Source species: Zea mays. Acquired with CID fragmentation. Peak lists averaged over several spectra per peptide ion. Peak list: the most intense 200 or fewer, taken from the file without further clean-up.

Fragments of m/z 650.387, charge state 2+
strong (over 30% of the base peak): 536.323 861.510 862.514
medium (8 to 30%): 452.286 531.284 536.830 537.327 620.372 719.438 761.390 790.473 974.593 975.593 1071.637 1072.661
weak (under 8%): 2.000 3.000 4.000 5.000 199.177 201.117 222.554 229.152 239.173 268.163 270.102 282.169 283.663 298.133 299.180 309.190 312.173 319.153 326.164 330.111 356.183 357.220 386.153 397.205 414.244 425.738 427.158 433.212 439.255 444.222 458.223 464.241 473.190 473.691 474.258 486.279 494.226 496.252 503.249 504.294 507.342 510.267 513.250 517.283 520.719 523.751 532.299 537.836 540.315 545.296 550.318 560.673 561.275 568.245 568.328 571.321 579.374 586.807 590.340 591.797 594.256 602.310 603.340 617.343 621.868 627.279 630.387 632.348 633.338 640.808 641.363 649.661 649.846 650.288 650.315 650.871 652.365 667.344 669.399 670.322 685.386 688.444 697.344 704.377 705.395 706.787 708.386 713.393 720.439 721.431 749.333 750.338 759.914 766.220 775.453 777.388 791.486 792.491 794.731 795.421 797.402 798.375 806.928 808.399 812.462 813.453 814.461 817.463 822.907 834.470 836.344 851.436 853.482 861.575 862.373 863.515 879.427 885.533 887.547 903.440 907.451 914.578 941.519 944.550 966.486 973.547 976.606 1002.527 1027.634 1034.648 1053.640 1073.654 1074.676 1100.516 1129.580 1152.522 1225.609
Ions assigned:
- 620.372: y5+
- 719.438: y6+ +V
- 790.473: y7+ +A
- 861.510: y8+ +A
- 974.593: y9+ +I
- 1071.637: y10+ +P
- 536.323: y10++
- 326.164: b3+ +DIP
- 439.255: b4+ +I
- 941.519: b9+
- 603.340: y5-NH3+
- 777.388: b8-NH3+
- 201.117: a2+
- 641.363: prec-H2O++
- 356.183: int. AAVN
- 452.286: int. PIAAV
- 536.830: y10++ isotope
- 537.327: y10++ 2nd isotope
- 537.836: y10++ 3rd isotope
- 720.439: y6+ isotope
- 791.486: y7+ isotope
- 792.491: y7+ 2nd isotope
- 862.514: y8+ isotope
- 863.515: y8+ 2nd isotope
- 975.593: y9+ isotope
- 976.606: y9+ 2nd isotope
Plausible peptides:
1. DIPIAAVNFVLK, 0.99
Mods: none | Elemental formula: C62H102N14O16 | Explained intensity: 46%